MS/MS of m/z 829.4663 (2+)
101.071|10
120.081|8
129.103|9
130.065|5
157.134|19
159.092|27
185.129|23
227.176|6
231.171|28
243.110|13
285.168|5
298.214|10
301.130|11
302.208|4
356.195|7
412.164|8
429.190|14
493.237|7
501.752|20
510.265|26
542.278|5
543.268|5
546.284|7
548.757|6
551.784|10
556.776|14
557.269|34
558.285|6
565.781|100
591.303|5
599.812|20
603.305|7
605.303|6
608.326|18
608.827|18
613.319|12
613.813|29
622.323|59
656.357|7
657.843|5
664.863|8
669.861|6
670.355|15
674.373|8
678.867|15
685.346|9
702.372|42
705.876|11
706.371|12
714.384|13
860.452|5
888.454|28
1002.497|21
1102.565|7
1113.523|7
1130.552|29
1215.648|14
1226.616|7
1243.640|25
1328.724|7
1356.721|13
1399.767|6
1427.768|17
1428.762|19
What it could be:
- QRFNGVWNQLLALV: near certain
Molecular formula: C77H120N22O19; Monoisotopic mass: 1656.9100 Da; Bond coverage: 10 of 13; Organism: Nitratidesulfovibrio vulgaris
Annotated peaks: a1 101.071; immonium F 120.081; int LA-CO 157.134; immonium W 159.092; int LA 185.129; int LL 227.176; y2 231.171; int NQ 243.110; b2 285.168; int LLA 298.214; int WN 301.130; y3 302.208; int NQL 356.195; int WNQ 429.190; b8-NH3++ 493.237; b8++ 501.752; int WNQL 542.278; b4 546.284; b9-H2O++ 556.776; b9-NH3++ 557.269; b9++ 565.781; b5 603.305; b10-H2O++ 613.319; b10-NH3++ 613.813; b10++ 622.323; b11-H2O++ 669.861; b11-NH3++ 670.355; a6 674.373; b11++ 678.867; b6-NH3 685.346; b6 702.372; b12-NH3++ 705.876; b12-NH3++ isotope 706.371; b12++ 714.384; a7 860.452; b7 888.454; b8 1002.497; a9 1102.565; b9-NH3 1113.523; b9 1130.552; a10 1215.648; b10-NH3 1226.616; b10 1243.640; a11 1328.724; b11 1356.721; a12 1399.767; b12 1427.768; b12 isotope 1428.762

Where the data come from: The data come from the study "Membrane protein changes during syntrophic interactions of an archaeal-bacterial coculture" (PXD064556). Organisms in this study: Nitratidesulfovibrio vulgaris str. Hildenborough and Methanococcus maripaludis S2. Sample details: material: whole cells; medium: CCMA medium, anaerobic, 37 °C; time: stationary phase. Digestion protease: trypsin. Fragmentation was carried out by HCD, with Orbitrap Exploris 480 as the instrument.